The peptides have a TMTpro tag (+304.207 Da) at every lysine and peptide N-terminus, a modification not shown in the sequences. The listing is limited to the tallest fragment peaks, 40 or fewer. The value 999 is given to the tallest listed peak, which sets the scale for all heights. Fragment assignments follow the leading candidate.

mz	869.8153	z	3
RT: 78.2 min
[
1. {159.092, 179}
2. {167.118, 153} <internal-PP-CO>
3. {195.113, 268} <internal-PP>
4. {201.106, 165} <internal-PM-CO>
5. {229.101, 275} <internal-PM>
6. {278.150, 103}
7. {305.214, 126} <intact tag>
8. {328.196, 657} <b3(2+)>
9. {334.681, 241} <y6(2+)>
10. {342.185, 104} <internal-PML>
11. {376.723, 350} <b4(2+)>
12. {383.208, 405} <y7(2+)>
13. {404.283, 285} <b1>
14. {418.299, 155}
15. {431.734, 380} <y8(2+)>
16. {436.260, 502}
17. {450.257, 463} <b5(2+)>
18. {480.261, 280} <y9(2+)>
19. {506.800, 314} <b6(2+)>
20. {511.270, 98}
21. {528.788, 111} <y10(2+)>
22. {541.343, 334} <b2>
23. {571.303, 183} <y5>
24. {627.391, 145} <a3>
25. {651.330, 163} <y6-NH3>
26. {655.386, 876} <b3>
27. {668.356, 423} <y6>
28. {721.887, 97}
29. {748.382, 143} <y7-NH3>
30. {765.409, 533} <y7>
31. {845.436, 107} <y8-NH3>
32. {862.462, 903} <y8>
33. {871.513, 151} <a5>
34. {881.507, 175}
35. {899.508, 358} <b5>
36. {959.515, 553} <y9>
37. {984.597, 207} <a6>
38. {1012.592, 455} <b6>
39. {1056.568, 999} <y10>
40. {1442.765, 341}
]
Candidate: VHNPFLPTPMLPPPPPPPMAR (prob. 99%)
Calculated monoisotopic mass: 2606.4190 Da
Error: +1.9 ppm
Matched intensity: 87%
Bonds covered: 12 of 20
Protein's organism: Mus musculus
Neutral mass: 2606.424 Da
Order taken from the database: P7-L11, P17-R21

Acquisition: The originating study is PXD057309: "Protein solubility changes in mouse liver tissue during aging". The biological material was derived from Mus musculus. Proteolytic enzyme: trypsin. How were the spectra acquired? On Orbitrap Exploris 480, using HCD.